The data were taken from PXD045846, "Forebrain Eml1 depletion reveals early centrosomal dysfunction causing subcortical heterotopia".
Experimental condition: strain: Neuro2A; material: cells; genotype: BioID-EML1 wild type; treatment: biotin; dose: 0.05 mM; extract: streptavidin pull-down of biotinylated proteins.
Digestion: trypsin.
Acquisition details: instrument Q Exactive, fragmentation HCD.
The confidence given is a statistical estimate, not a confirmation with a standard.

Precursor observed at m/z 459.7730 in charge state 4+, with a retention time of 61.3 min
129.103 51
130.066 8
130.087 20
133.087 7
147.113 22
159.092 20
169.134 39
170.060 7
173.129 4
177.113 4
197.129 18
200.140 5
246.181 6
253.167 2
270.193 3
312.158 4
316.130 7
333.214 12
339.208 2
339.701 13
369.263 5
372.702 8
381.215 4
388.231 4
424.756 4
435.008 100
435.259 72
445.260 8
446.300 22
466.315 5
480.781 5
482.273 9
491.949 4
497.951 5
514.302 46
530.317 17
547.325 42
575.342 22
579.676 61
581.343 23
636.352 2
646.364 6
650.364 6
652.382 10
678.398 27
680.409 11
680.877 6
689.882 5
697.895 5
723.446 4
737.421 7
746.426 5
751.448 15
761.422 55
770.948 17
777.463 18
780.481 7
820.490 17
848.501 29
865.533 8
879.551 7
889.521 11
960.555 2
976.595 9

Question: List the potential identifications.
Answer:
  VPVIRPDVAKWELSVK | 0.99

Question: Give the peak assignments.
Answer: 129.103: y1-H2O; 130.087: y1-NH3; 147.113: y1; 159.092: imm. W; 169.134: a2; 197.129: b2; 200.140: internal AK; 246.181: y2; 270.193: internal IR; 312.158: internal PDV; 316.130: internal WE; 333.214: y3; 369.263: internal VIR; 372.702: y6-NH3(2+); 381.215: y6(2+); 435.008: y15(4+); 435.259: y15(4+) 13C; 445.260: y7(2+); 446.300: y4; 466.315: internal PVIR; 480.781: y8(2+); 482.273: internal IRPD; 514.302: y13(3+); 530.317: y9(2+); 547.325: y14(3+); 575.342: y5; 579.676: y15(3+); 636.352: y11(2+); 678.398: internal PVIRPD; 761.422: y6; 770.948: y13(2+); 777.463: b7; 820.490: y14(2+); 889.521: y7; 960.555: y8